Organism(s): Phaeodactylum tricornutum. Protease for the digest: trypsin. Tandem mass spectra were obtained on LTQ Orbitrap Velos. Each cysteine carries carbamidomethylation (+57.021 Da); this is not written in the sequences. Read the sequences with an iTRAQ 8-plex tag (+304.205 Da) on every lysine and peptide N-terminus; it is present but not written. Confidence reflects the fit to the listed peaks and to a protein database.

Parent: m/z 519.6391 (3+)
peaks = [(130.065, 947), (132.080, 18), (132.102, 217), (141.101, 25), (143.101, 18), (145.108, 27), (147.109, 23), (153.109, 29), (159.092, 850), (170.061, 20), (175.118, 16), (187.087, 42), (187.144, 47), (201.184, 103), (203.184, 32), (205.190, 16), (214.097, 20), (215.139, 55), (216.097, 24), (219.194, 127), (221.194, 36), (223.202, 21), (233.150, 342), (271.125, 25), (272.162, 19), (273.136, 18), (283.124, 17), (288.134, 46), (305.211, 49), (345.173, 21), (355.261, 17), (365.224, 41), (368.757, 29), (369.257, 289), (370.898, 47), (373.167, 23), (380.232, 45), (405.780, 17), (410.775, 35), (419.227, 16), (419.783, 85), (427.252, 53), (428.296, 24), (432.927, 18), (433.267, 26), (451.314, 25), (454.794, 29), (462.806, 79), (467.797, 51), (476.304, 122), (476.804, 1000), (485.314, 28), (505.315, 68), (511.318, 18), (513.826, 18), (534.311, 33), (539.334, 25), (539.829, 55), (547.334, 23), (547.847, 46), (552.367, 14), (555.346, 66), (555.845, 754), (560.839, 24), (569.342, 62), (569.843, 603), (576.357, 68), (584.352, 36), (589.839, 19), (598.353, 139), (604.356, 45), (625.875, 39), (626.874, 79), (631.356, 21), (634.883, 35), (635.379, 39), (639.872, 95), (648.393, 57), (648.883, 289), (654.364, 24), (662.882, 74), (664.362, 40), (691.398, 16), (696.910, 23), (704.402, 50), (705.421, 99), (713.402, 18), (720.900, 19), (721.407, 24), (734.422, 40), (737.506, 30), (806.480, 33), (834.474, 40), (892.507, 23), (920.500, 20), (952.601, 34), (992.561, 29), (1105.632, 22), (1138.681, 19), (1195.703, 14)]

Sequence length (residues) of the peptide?
The peptide is 7 residues long.

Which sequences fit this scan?
KTNWWTL
How sure: good, 95%

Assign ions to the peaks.
ion	m/z
y1	132.10
y2	233.15
y3	419.23
b1	737.51
b1^2	369.26
b2^2	419.78
b3	952.60
b3^2	476.80
b4	1138.68
b4^2	569.84
b5^2	662.88
b6^2	713.40
y2-18	215.14
b2-18^2	410.78
b3-18^2	467.80
b4-18^2	560.84
b5-17^2	654.36
b6-18^2	704.40
int. TN	216.10
int. WT	288.13
int. WW	373.17
immonium W	159.09
tag ion	305.21

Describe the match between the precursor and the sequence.
Computed m/z 519.6397, giving -1.1 ppm error.

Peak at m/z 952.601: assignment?
What appears at m/z 952.601 is b3, namely the first 3 residues (KTN), charge 1+.